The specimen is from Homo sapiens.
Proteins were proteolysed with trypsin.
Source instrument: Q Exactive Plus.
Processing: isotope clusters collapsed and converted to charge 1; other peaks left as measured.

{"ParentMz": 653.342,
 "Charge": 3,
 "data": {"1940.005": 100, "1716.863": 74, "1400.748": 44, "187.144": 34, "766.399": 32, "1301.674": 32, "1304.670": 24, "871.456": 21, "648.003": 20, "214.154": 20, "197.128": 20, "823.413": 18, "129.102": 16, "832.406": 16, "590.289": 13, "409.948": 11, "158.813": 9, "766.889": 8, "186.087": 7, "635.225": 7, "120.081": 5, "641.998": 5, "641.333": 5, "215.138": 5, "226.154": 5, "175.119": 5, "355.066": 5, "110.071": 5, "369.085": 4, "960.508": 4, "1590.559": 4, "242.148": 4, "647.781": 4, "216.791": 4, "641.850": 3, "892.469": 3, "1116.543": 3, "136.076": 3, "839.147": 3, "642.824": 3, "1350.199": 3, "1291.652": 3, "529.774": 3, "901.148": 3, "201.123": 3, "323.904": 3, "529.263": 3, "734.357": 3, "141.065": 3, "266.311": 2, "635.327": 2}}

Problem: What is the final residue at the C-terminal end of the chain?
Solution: Arginine, R.

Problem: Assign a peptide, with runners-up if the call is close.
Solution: {"QLANMVNNLKEISQEAR": 0.99}

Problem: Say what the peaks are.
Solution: 175.119 [y1], 590.289 [y5], 832.406 [y7], 960.508 [y8], 1301.674 [y11], 1400.748 [y12], 766.399 [y13++], 823.413 [y14++], 1716.863 [y15], 242.148 [b2], 642.824 [y11-NH3++], 214.154 [a2], 186.087 [int(AN)], 201.123 [int(IS)]